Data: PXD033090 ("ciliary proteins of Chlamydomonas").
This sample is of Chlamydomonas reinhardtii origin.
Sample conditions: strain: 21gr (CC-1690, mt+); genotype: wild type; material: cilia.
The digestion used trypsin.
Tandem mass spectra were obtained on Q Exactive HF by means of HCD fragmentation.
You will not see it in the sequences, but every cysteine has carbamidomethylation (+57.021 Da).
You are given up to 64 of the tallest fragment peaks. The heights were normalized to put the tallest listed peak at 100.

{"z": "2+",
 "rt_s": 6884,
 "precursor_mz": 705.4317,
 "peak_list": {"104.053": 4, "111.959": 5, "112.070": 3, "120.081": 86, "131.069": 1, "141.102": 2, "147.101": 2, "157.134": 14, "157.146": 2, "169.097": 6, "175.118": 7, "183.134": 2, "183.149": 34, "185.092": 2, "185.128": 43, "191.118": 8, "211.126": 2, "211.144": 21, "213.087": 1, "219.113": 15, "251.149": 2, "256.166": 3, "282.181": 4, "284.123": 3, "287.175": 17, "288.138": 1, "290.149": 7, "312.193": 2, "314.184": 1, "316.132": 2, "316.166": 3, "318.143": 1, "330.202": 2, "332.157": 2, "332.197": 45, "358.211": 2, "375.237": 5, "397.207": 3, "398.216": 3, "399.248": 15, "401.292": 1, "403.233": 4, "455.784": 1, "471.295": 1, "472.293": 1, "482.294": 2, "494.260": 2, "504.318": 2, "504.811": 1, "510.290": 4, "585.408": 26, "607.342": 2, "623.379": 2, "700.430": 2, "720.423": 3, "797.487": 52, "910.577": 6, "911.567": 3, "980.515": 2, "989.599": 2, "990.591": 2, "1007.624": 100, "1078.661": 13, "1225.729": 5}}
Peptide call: LAFAPLPDALLIR
Chance of being right: 99%
Formula: C68H112N16O16 | Theoretical neutral mass: 1408.8442 Da | Error: +3.3 ppm | Cleavages seen: 9 of 12 | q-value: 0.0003 | Measured neutral mass: 1408.849 Da | Order taken from the database: L1-A2, A9-L10
Fragment matches: 175.118 y1 | 401.292 y3 | 585.408 y5 | 700.430 y6 | 797.487 y7 | 399.248 y7^2 | 910.577 y8 | 455.784 y8^2 | 1007.624 y9 | 504.318 y9^2 | 1078.661 y10 | 1225.729 y11 | 185.128 b2 | 332.197 b3 | 403.233 b4 | 990.591 y9-17 | 314.184 b3-18 | 157.134 a2 | 375.237 a4 | 141.102 internal AP-28 | 169.097 internal AP | 183.149 internal PL-28 | 185.092 internal PD-28 | 191.118 internal AF-28 | 211.144 internal PL | 213.087 internal PD | 219.113 internal AF | 282.181 internal APL | 284.123 internal PDA | 290.149 internal AFA | 316.166 internal FAP | 397.207 internal LPDA | 494.260 internal PLPDA | 510.290 internal PDALL | 607.342 internal PLPDAL | 623.379 internal PDALLI | 120.081 immonium F